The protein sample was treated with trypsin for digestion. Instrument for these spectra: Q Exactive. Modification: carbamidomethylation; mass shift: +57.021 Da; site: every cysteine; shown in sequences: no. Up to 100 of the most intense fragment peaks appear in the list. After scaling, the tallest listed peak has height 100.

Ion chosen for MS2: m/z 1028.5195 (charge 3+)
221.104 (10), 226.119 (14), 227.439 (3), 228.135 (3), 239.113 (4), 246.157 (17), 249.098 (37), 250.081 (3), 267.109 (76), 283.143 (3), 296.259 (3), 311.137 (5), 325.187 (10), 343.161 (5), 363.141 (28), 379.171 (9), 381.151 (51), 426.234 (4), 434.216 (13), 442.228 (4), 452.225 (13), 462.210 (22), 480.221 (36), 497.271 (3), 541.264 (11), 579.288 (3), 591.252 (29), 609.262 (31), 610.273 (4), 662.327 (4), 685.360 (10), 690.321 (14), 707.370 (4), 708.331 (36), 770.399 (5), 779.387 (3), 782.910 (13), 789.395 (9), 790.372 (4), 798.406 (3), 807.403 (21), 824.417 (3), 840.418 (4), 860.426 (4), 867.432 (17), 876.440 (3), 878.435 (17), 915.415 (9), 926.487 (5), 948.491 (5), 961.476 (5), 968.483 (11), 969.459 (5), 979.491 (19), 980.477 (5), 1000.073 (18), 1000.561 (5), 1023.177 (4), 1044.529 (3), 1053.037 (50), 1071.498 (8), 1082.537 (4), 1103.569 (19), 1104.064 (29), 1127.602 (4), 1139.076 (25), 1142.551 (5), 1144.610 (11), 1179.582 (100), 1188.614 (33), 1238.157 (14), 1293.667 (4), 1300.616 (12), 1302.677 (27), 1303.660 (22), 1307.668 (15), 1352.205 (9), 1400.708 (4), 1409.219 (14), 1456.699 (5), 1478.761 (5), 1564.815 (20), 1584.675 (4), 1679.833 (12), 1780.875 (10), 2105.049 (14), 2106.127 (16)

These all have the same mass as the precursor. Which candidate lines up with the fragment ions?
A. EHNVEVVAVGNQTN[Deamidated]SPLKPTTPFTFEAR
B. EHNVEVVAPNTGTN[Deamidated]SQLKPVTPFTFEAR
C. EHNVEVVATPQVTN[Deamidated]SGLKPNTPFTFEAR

C

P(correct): 99%
Peak labels: 246.157 -> y2; 867.432 -> y7; 434.216 -> y7^2; 968.483 -> y8; 1082.537 -> y9; 1179.582 -> y10; 1307.668 -> y11; 1564.815 -> y14; 782.910 -> y14^2; 1679.833 -> y15; 840.418 -> y15^2; 1780.875 -> y16; 2105.049 -> y19; 1053.037 -> y19^2; 1103.569 -> y20^2; 1139.076 -> y21^2; 1188.614 -> y22^2; 1238.157 -> y23^2; 1302.677 -> y24^2; 1352.205 -> y25^2; 1409.219 -> y26^2; 267.109 -> b2; 381.151 -> b3; 480.221 -> b4; 609.262 -> b5; 708.331 -> b6; 807.403 -> b7; 878.435 -> b8; 979.491 -> b9; 1303.660 -> b12; 1044.529 -> y19-NH3^2; 1293.667 -> y24-H2O^2; 1400.708 -> y26-NH3^2; 249.098 -> b2-H2O; 363.141 -> b3-H2O; 462.210 -> b4-H2O; 591.252 -> b5-H2O; 690.321 -> b6-H2O; 789.395 -> b7-H2O; 790.372 -> b7-NH3; 860.426 -> b8-H2O; 961.476 -> b9-H2O; 239.113 -> a2; 452.225 -> a4; 226.119 -> int(PQ); 228.135 -> int(QV); 325.187 -> int(PQV); 343.161 -> int(NVE); 426.234 -> int(TPQV); 442.228 -> int(NVEV); 541.264 -> int(PQVTN[Deamidated]); 1104.064 -> y20^2 M+1